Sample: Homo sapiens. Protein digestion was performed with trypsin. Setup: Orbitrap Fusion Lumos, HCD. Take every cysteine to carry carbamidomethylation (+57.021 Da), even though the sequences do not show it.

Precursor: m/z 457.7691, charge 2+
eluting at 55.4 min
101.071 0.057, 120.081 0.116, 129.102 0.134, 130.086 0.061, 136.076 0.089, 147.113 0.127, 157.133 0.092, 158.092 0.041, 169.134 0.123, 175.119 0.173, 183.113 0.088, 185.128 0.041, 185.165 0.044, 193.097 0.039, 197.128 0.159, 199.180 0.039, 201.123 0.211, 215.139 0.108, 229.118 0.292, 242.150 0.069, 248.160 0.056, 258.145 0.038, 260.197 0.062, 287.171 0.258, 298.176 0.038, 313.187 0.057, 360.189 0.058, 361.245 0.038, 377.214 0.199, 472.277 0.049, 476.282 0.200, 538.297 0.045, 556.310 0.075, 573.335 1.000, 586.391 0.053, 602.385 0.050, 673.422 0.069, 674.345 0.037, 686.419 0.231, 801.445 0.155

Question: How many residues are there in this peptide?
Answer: 8 amino acid residues.

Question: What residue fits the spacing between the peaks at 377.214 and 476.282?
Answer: Measured gap 99.068 versus residue mass 99.068: a match to valine (V).

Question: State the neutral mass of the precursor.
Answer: The neutral mass is 913.524 Da, from (m/z − 1.00728) × 2.

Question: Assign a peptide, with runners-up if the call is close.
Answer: LDLPVTTR, 99%

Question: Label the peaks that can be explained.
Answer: 573.335 -> y5 | 229.118 -> b2 | 287.171 -> y5(2+) | 686.419 -> y6 | 201.123 -> a2 | 476.282 -> y4 | 377.214 -> y3 | 175.119 -> y1 | 197.128 -> internal PV | 801.445 -> y7 | 169.134 -> internal PV-CO | 556.310 -> y5-NH3 | 360.189 -> y3-NH3 | 158.092 -> y1-NH3 | 298.176 -> internal PVT

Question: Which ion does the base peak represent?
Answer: The ion observed at m/z 573.335 is y5. It represents the last 5 residues (PVTTR), charge 1+.